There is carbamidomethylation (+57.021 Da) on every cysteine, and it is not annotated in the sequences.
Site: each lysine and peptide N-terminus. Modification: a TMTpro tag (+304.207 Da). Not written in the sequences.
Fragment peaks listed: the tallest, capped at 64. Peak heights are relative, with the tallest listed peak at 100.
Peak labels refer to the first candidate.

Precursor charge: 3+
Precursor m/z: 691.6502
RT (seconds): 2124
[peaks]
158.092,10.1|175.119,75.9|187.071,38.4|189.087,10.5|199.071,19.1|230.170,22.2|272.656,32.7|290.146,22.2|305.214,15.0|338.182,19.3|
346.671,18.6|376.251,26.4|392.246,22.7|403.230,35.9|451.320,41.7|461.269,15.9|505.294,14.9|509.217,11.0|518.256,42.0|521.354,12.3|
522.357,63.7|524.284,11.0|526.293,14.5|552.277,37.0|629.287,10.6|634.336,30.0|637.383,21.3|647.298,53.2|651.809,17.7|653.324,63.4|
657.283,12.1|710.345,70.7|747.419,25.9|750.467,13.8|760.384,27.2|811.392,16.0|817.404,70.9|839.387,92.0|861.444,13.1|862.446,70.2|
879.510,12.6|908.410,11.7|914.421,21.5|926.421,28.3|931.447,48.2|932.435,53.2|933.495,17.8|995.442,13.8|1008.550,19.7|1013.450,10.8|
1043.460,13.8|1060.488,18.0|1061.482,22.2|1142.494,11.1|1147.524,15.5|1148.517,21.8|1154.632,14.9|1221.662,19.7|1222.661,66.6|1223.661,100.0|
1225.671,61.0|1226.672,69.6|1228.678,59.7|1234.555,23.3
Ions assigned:
ion	m/z
y1 +R	175.119
y2 +D	290.146
y3 +I	403.230
y4 +D	518.256
y5 +E	647.298
y6 +L	760.384
y7 +G	817.404
y8 +N	931.447
y9 +E	1060.488
y10 +S	1147.524
y11 +S	1234.555
b1 +S	392.246
b2 +C	552.277
b3 +T	653.324
b4 +G	710.345
b5 +E	839.387
b6 +S	926.421
b7 +S	1013.450
b8 +E	1142.494
y1-NH3	158.092
y5-H2O	629.287
y8-NH3	914.421
y9-NH3	1043.460
b6-H2O	908.410
b7-H2O	995.442
a2	524.284
a5	811.392
int. GE	187.071
whole tag	305.214
Sequence: SCTGESSENGLEDIDR
How sure: almost certain, 99%
Lower-ranked matches: none
PTMs: only the fixed ones
Molecular formula: C75[13C]7H134N22[15N]2O36S
Monoisotopic mass: 2071.9289 Da
Mass error: -0.1 ppm
Matched intensity: 47%
Bond coverage: 15 of 15
Protein: Ribosome quality control complex subunit TCF25 (Tcf25, Q8R3L2)

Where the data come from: The material is from Mus musculus. The sample: extract: streptavidin-enriched biotinylated proteins; fraction: fraction 1. Enzyme used for proteolysis: trypsin. The experiment used HCD for fragmentation.